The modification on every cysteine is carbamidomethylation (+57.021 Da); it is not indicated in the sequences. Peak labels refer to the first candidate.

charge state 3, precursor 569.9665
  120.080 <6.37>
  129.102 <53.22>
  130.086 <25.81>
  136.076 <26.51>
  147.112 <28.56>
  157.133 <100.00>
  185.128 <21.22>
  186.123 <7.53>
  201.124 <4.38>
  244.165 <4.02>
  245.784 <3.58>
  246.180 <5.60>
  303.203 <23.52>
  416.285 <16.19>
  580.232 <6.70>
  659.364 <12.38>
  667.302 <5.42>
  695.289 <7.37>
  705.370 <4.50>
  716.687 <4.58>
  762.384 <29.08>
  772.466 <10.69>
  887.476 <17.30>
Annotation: 129.102 (y1-H2O) | 130.086 (y1-NH3) | 147.112 (y1) | 157.133 (a2) | 185.128 (b2) | 246.180 (y2) | 303.203 (y3) | 416.285 (y4) | 580.232 (b6) | 659.364 (y6) | 705.370 (y13 2+) | 762.384 (y14 2+) | 887.476 (y8)
Putative peptide: AINSGDIKDLNELGVK plus a sodium ion in place of a proton (+21.982 Da), site not determined
Confidence in the match: fairly confident, 90%
Species: Streptococcus mutans

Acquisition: The sample material stems from Streptococcus mutans serotype C. Conditions of this sample: material: cytoplasmic membrane; medium: Terleckyj defined medium; genotype: srtA deletion. The proteins had been digested by trypsin. Tandem mass spectra were obtained on Q Exactive HF.